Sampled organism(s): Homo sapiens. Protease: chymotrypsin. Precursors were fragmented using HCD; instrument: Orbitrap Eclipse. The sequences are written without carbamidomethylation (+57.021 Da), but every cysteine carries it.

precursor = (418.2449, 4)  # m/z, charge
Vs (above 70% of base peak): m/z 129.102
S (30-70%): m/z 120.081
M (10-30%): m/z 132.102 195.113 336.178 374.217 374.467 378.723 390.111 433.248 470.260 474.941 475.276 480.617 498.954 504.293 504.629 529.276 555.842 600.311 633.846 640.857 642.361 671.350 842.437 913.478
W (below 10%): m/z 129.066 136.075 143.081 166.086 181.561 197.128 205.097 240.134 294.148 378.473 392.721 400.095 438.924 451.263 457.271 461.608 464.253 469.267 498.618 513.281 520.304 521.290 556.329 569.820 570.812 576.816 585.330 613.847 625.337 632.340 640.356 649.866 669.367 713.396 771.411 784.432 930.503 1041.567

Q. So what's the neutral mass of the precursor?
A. 1668.950 Da = 4 × (m/z − 1.00728).

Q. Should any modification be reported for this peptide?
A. None to report.

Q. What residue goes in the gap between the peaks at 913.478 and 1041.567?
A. Delta = 128.089; match: lysine (K) (residue mass 128.095).

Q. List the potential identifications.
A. AAKREDLEKKQQLL
Match confidence: fairly confident, 95%

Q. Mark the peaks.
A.
132.102: y1
143.081: b2
336.178: b6^2+
392.721: b7^2+
433.248: b11^3+
521.290: b9^2+
529.276: KRED internal
556.329: b5
576.816: b10-NH3^2+
585.330: b10^2+
640.356: b11-H2O^2+
640.857: b11-NH3^2+
671.350: b6
713.396: b12^2+
784.432: b7
913.478: b8
1041.567: b9

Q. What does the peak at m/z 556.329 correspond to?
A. m/z 556.329 corresponds to b5, i.e. the first 5 residues (AAKRE), charge 1+.

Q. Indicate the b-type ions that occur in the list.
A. b2, b5, b6, b7, b8, b9, b10, b11 and b12.